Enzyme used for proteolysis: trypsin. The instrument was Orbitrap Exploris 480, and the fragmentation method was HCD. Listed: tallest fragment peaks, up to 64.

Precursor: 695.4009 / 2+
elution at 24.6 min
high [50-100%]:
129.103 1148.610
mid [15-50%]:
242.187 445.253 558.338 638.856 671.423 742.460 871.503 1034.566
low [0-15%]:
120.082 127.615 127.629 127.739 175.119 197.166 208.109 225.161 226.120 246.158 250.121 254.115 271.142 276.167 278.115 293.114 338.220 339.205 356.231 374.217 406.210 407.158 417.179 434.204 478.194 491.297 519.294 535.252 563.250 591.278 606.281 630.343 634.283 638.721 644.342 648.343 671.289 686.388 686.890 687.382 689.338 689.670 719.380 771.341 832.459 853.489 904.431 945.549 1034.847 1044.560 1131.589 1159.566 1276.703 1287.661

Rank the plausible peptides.
IKNYEAILAQAR, probability 99%

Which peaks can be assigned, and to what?
175.119	y(1)
225.161	b(2)-NH3
242.187	b(2)
246.158	y(2)
250.121	NY-CO internal
271.142	AQA internal
278.115	NY internal
293.114	YE internal
338.220	b(3)-H2O
339.205	b(3)-NH3
356.231	b(3)
374.217	y(3)
406.210	KNY internal
407.158	NYE internal
445.253	y(4)
478.194	NYEA internal
491.297	a(4)
519.294	b(4)
535.252	KNYE internal
558.338	y(5)
630.343	y(11)-NH3++
638.856	y(11)++
648.343	b(5)
671.423	y(6)
686.388	precursor-H2O++
686.890	precursor-NH3++
719.380	b(6)
742.460	y(7)
832.459	b(7)
853.489	y(8)-H2O
871.503	y(8)
945.549	b(8)
1034.566	y(9)
1131.589	y(10)-NH3
1148.610	y(10)
1276.703	y(11)